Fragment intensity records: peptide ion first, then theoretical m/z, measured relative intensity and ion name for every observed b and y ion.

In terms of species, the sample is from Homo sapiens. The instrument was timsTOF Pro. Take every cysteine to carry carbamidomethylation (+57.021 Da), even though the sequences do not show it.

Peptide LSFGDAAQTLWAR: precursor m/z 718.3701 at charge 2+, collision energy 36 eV
• 432.235 : 60 y(3)
• 591.277 : 46 b(6)
• 646.367 : 53 y(5)
• 774.426 : 50 y(6)
• 790.373 : 32 b(8)
• 845.463 : 73 y(7)
• 891.421 : 63 b(9)
• 916.500 : 100 y(8)
• 1031.527 : 61 y(9)
• 1088.548 : 51 y(10)
• 1235.617 : 20 y(11)
• 1322.649 : 16 y(12)

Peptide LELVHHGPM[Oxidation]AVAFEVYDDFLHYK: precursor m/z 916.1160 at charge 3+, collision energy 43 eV
• 243.134 : 93 b(2)
• 310.176 : 85 y(2)
• 356.218 : 55 b(3)
• 447.235 : 84 y(3)
• 515.761 : 100 b(9)²⁺
• 550.756 : 95 y(8)²⁺
• 551.279 : 85 b(10)²⁺
• 560.319 : 55 y(4)
• 592.345 : 72 b(5)
• 600.813 : 85 b(11)²⁺
• 636.332 : 90 b(12)²⁺
• 707.388 : 80 y(5)
• 729.404 : 31 b(6)
• 774.387 : 83 b(14)²⁺
• 786.426 : 47 b(7)
• 822.414 : 66 y(6)
• 823.922 : 80 b(15)²⁺
• 937.441 : 95 y(7)
• 1030.514 : 32 b(9)
• 1100.505 : 58 y(8)
• 1101.551 : 71 b(10)
• 1146.531 : 77 y(19)²⁺
• 1150.556 : 42 b(20)²⁺
• 1199.573 : 8 y(9)
• 1328.616 : 51 y(10)
• 1475.684 : 76 y(11)

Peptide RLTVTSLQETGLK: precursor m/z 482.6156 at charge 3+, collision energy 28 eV
• 470.309 : 35 b(4)
• 547.309 : 47 y(5)
• 658.388 : 100 b(6)
• 675.367 : 50 y(6)
• 788.451 : 24 y(7)
• 875.483 : 33 y(8)
• 976.531 : 22 y(9)

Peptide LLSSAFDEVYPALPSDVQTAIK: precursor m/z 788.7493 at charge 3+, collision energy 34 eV
• 227.175 : 77 b(2)
• 432.282 : 85 y(4)
• 479.764 : 92 y(9)²⁺
• 620.351 : 68 y(12)²⁺
• 659.409 : 56 y(6)
• 861.468 : 59 y(8)
• 863.415 : 49 b(8)
• 958.520 : 100 y(9)
• 962.483 : 52 b(9)
• 1071.604 : 77 y(10)
• 1125.546 : 56 b(10)
• 1142.642 : 15 y(11)
• 1239.694 : 31 y(12)
• 1293.636 : 21 b(12)
• 1406.720 : 42 b(13)
• 1501.826 : 78 y(14)

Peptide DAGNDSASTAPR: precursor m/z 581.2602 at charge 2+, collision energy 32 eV
• 272.172 : 100 y(2)
• 343.209 : 32 y(3)
• 444.257 : 66 y(4)
• 473.163 : 45 b(5)
• 531.289 : 42 y(5)
• 602.326 : 48 y(6)
• 689.358 : 38 y(7)
• 804.385 : 29 y(8)
• 918.428 : 10 y(9)
• 975.449 : 39 y(10)

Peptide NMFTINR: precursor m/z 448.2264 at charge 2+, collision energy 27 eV
• 289.162 : 30 y(2)
• 393.159 : 56 b(3)
• 402.246 : 29 y(3)
• 503.294 : 73 y(4)
• 650.362 : 100 y(5)
• 781.403 : 34 y(6)

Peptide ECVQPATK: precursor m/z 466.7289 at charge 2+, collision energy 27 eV
• 248.160 : 73 y(2)
• 290.081 : 84 b(2)
• 416.250 : 100 y(4)
• 544.309 : 82 y(5)
• 643.377 : 25 y(6)
• 803.408 : 61 y(7)

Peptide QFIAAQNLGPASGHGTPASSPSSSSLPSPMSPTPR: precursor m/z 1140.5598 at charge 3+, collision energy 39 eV
• 531.293 : 63 b(5)
• 943.500 : 58 b(9)
• 969.482 : 30 y(9)
• 1169.598 : 32 y(11)
• 1198.621 : 16 b(12)
• 1226.099 : 38 b(26)²⁺
• 1239.090 : 100 y(26)²⁺
• 1267.601 : 45 y(27)²⁺
• 1445.193 : 38 y(30)²⁺
• 1516.231 : 6 y(32)²⁺
• 1572.773 : 51 y(33)²⁺
• 1574.754 : 10 b(33)²⁺

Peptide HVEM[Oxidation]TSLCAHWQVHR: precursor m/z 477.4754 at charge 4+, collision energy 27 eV
• 237.135 : 73 b(2)
• 312.178 : 58 y(2)
• 366.177 : 75 b(3)
• 411.246 : 22 y(3)
• 431.725 : 63 y(6)²⁺
• 467.244 : 80 y(7)²⁺
• 513.213 : 58 b(4)
• 539.305 : 84 y(4)
• 547.259 : 49 y(8)²⁺
• 603.801 : 88 y(9)²⁺
• 614.260 : 45 b(5)
• 647.317 : 65 y(10)²⁺
• 701.292 : 42 b(6)
• 725.384 : 100 y(5)
• 814.376 : 54 b(7)
• 862.443 : 49 y(6)
• 933.480 : 59 y(7)
• 1093.511 : 32 y(8)

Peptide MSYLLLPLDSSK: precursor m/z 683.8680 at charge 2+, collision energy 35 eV
• 382.143 : 99 b(3)
• 436.204 : 40 y(4)
• 495.227 : 79 b(4)
• 549.288 : 30 y(5)
• 608.311 : 66 b(5)
• 646.341 : 100 y(6)
• 759.425 : 23 y(7)
• 872.509 : 83 y(8)
• 985.593 : 35 y(9)
• 1148.656 : 56 y(10)
• 1235.688 : 38 y(11)

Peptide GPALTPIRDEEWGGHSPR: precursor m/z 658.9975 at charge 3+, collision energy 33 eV
• 226.119 : 37 b(3)
• 339.203 : 51 b(4)
• 359.204 : 37 y(3)
• 440.250 : 31 b(5)
• 553.284 : 39 y(5)
• 590.304 : 44 b(11)²⁺
• 610.306 : 39 y(6)
• 740.365 : 18 b(14)²⁺
• 768.371 : 35 y(13)²⁺
• 796.385 : 28 y(7)
• 818.895 : 97 y(14)²⁺
• 875.437 : 100 y(15)²⁺
• 910.956 : 52 y(16)²⁺
• 925.427 : 33 y(8)
• 1054.470 : 16 y(9)
• 1169.497 : 13 y(10)
• 1179.600 : 28 b(11)

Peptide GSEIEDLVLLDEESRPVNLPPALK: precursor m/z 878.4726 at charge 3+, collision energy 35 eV
• 260.197 : 29 y(2)
• 387.187 : 27 b(4)
• 525.340 : 42 y(5)
• 725.407 : 36 y(13)²⁺
• 744.341 : 22 b(7)
• 782.920 : 49 y(14)²⁺
• 839.462 : 100 y(15)²⁺
• 843.409 : 15 b(8)
• 843.415 : 23 b(15)²⁺
• 896.004 : 40 y(16)²⁺
• 945.538 : 33 y(17)²⁺
• 948.588 : 20 y(9)
• 956.494 : 34 b(9)
• 1059.594 : 48 y(19)²⁺
• 1103.566 : 40 b(20)²⁺
• 1124.115 : 51 y(20)²⁺
• 1180.657 : 41 y(21)²⁺

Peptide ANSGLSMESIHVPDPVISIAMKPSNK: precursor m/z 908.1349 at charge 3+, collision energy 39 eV
• 348.188 : 52 y(3)
• 443.225 : 59 b(5)
• 445.241 : 52 y(4)
• 564.261 : 59 b(11)²⁺
• 748.911 : 61 y(14)²⁺
• 768.362 : 47 b(15)²⁺
• 775.413 : 18 y(7)
• 798.445 : 71 y(15)²⁺
• 866.974 : 72 y(16)²⁺
• 874.438 : 100 b(17)²⁺
• 888.497 : 26 y(8)
• 975.529 : 39 y(9)
• 1088.613 : 50 y(10)
• 1097.074 : 25 y(20)²⁺
• 1140.590 : 72 y(21)²⁺
• 1197.132 : 38 y(22)²⁺
• 1323.636 : 20 b(13)